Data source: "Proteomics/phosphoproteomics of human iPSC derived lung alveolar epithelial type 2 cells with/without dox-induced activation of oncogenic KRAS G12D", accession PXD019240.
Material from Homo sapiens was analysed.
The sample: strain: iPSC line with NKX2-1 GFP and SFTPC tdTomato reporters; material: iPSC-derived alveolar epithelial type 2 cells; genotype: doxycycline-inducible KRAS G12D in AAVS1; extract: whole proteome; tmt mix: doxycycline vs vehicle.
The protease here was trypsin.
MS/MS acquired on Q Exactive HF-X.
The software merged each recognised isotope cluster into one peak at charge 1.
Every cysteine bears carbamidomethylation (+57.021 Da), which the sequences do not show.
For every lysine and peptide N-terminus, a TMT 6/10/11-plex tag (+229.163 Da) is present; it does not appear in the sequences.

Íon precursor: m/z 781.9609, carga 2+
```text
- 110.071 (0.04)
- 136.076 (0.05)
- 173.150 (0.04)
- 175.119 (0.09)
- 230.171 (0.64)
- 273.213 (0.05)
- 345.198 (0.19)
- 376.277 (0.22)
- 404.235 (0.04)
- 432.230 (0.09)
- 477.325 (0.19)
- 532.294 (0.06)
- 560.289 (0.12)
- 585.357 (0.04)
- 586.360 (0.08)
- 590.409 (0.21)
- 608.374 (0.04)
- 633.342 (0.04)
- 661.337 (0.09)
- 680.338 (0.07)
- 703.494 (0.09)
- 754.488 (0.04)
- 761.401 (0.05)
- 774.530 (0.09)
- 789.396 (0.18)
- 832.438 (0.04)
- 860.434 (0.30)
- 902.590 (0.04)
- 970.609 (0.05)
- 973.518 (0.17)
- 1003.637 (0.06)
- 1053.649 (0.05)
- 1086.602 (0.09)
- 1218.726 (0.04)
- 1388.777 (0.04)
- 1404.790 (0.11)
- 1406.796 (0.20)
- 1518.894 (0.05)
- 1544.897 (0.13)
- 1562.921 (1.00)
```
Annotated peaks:
376.277	y1 +K
477.325	y2 +T
590.409	y3 +L
703.494	y4 +I
774.530	y5 +A
902.590	y6 +Q
1003.637	y7 +T
1218.726	y9 +SQ
345.198	b1 +D
432.230	b2 +S
560.289	b3 +Q
661.337	b4 +T
789.396	b5 +Q
860.434	b6 +A
973.518	b7 +I
1086.602	b8 +L
404.235	a2
532.294	a3
633.342	a4
761.401	a5
832.438	a6
1562.921	parent
230.171	whole tag
Suggested sequence: DSQTQAILTK
Confidence: firm, 99%
Close rivals: none in contention
Modified residues: only the fixed ones
Chemical formula: C62[13C]8H121N15[15N]2O22
Intensity explained: 78%
Bonds covered: 9 of 9
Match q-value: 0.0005
Protein match: COP9 signalosome complex subunit 1 (GPS1, Q13098)
Protein positions: 239-248
Species: Homo sapiens
Precursor neutral mass: 1561.907 Da